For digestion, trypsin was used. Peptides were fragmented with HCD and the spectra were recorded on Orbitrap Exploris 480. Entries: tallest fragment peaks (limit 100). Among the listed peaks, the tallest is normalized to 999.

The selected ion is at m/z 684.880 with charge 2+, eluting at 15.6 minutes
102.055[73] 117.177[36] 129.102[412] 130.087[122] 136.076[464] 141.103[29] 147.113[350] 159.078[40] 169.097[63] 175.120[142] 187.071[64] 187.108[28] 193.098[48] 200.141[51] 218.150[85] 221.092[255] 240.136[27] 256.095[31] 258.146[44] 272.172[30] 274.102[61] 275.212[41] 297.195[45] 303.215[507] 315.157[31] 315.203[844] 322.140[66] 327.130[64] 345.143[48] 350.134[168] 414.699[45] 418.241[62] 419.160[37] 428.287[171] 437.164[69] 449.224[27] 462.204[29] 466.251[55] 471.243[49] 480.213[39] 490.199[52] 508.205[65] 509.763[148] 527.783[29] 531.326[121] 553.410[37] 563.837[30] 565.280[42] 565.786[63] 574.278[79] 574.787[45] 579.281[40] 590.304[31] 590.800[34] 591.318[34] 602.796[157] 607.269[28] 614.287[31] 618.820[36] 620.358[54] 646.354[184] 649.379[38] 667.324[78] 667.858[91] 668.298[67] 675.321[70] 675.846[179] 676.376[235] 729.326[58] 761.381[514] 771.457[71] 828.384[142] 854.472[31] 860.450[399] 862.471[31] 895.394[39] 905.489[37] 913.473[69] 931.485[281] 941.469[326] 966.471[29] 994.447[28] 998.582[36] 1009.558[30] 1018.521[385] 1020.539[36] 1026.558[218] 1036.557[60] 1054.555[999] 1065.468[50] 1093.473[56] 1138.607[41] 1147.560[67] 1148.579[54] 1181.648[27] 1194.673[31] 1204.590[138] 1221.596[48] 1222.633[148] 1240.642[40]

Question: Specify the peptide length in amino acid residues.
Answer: A total of 13 residues.

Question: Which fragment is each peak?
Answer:
* 147.113 = y1+ +K
* 218.150 = y2+ +A
* 315.203 = y3+ +P
* 428.287 = y4+ +L
* 620.358 = y12++
* 614.287 = b6+
* 828.384 = b8+ +DV
* 414.699 = b8++
* 941.469 = b9+ +I
* 471.243 = b9++
* 1054.555 = b10+ +L
* 527.783 = b10++
* 1222.633 = b12+ +PA
* 129.102 = y1-H2O+
* 130.087 = y1-NH3+
* 200.141 = y2-H2O+
* 297.195 = y3-H2O+
* 102.055 = a1+
* 913.473 = a9+
* 1026.558 = a10+

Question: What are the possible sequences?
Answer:
- EAAGERDVILPAK [high, 98%]

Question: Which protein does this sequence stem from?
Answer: Methyl-coenzyme M reductase subunit alpha (mcrA, Q6LWZ5, Methanococcus maripaludis), residues 541 to 553.

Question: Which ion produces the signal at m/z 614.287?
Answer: The annotation at m/z 614.287 is b6+, which stands for the first 6 residues (EAAGER), charge 1+.